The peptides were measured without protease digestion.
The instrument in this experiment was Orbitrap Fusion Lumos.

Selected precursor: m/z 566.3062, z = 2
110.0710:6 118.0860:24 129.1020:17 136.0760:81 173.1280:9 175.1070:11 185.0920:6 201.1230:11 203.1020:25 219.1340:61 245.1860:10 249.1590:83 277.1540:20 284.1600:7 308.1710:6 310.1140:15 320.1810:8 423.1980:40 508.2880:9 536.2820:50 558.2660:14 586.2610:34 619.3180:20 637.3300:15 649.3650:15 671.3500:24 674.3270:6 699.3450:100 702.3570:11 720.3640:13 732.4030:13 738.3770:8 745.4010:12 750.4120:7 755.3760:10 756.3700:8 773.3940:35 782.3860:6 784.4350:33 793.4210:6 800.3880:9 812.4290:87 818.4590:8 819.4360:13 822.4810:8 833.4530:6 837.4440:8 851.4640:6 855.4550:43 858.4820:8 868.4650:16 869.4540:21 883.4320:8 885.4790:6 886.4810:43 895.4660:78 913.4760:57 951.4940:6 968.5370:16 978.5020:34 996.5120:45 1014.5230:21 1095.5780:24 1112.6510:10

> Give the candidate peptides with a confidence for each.
#1 YLDGHLITTV - 99%

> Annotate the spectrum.
imm. H = 110.0710, y1 = 118.0860, imm. Y = 136.0760, internal TT-28 = 175.1070, internal TT-18 = 185.0920, y2-18 = 201.1230, internal TT = 203.1020, y2 = 219.1340, a2 = 249.1590, b2 = 277.1540, internal GHL = 308.1710, internal DGH = 310.1140, y3 = 320.1810, internal LDGH = 423.1980, a5 = 558.2660, b5 = 586.2610, a6 = 671.3500, b6 = 699.3450, a7 = 784.4350, b7 = 812.4290, y8-18 = 837.4440, y8 = 855.4550, a8 = 885.4790, b8-18 = 895.4660, b8 = 913.4760, y9 = 968.5370, b9-18 = 996.5120, b9 = 1014.5230

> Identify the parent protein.
NAD kinase (NADK, O95544, Homo sapiens), residues 302 to 311.

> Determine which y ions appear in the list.
y1, y2, y3, y8 and y9.

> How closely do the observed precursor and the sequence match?
Expected m/z 566.3059; deviation +0.6 ppm.